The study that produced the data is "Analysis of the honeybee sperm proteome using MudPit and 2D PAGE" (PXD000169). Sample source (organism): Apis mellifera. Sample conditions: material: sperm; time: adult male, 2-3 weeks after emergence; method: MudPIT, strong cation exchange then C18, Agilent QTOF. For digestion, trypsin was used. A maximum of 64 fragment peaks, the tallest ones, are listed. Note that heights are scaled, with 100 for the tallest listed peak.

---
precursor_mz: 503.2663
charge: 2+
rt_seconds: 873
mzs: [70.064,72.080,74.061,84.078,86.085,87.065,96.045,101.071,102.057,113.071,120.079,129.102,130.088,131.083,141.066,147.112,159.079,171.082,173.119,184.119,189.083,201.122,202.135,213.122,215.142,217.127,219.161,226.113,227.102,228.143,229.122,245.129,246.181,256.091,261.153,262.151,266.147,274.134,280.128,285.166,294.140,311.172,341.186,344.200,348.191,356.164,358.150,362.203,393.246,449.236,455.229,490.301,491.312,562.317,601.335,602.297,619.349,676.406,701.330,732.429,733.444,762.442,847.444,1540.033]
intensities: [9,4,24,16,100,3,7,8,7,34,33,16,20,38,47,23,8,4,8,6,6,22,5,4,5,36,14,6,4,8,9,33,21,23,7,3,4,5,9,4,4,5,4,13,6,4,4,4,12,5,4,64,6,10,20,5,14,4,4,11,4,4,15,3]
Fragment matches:
490.301  y4
141.066  b2-H2O
131.083  a2
120.079  Imm-F
245.129  PF internal
74.061  Imm-T
256.091  b3-H2O
147.112  y1
201.122  DI-CO internal
246.181  y2
130.088  y1-NH3
601.335  y5-H2O
129.102  y1-H2O
847.444  y7
619.349  y5
344.200  PFV internal
393.246  y3
732.429  y6
70.064  Imm-P
229.122  DI internal
159.079  b2
102.057  Imm-E
491.312  y4 isotope
602.297  y5-NH3
227.102  EP internal
733.444  y6 isotope
72.080  Imm-V
Potential peptides:
1. GTDIEPFVK 0.99
Mods: none
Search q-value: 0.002
Protein match: Uncharacterized protein LOC724385 isoform X1 (LOC724385, A0A7M7L7K6)
Location: 1589-1597
Taxon: Apis mellifera
Precursor neutral mass: 1004.518 Da